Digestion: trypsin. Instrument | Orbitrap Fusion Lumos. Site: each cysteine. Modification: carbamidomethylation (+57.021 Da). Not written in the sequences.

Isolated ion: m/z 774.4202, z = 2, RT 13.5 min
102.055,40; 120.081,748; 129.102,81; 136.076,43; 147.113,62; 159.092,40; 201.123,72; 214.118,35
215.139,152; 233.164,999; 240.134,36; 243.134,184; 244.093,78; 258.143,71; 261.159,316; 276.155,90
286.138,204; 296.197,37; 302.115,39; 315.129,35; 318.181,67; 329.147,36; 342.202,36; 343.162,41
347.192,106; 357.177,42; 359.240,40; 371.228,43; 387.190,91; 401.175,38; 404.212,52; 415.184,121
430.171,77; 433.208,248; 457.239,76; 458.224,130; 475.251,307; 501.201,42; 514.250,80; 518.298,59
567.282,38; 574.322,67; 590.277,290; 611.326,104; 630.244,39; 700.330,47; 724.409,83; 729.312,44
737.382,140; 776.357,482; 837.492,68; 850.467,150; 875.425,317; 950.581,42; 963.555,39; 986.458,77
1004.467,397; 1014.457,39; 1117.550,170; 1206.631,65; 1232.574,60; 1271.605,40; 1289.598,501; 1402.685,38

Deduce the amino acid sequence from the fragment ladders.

Precursor: m/z 774.4202; charge: 2+; neutral mass: 1546.826 Da.

Reading from the C-terminal end, the y series starts at water plus a proton (19.018):
y1 147.113: +128.095 = K
y2 276.155: +129.042 = E
y3 404.212: +128.057 = Q
y4 475.251: +71.039 = A
y5 574.322: +99.071 = V
y6 737.382: +163.060 = Y
y7 850.467: +113.085 = L/I
y8 963.555: +113.088 = L/I
y10 1206.631: +243.076 = a gap consistent with D + Q, or E + N
The last y ion falls 341.20 short of MH+, which corresponds to a gap (residues unknown)

The b series goes from the N-terminus, and its starting value is a proton (1.007):
b2 243.134: +242.127 = a gap consistent with E + L/I, or K + N
b3 342.202: +99.068 = V

The steps fix [gap 242.127]V[gap 243.076]LLYVAQEK, where a mass stands for residues that they leave open. Any L could be I.

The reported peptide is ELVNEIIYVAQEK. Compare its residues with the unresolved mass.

Gap 242.127 -> EL (242.127)
Gap 243.076 -> NE (243.086)
Peptide mass: 1546.824 Da (calculated).

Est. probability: 98%
Peaks accounted for: {"147.113": "y(1)", "276.155": "y(2)", "404.212": "y(3)", "475.251": "y(4)", "574.322": "y(5)", "737.382": "y(6)", "850.467": "y(7)", "963.555": "y(8)", "1206.631": "y(10)", "243.134": "b(2)", "342.202": "b(3)", "129.102": "y(1)-H2O", "258.143": "y(2)-H2O", "387.190": "y(3)-NH3", "457.239": "y(4)-H2O", "458.224": "y(4)-NH3", "567.282": "b(5)-H2O", "102.055": "a(1)", "215.139": "a(2)", "329.147": "int. AQE", "343.162": "int. VNE", "357.177": "int. NEI", "136.076": "imm. Y"}
Another precursor seems to contribute: LSIMKDEPEEAELILHDALR/3 at m/z 774.74, with b(2) 201.123, y(3) 359.240, y(5) 611.326, y(6) 724.409, y(7) 837.492, y(8) 950.581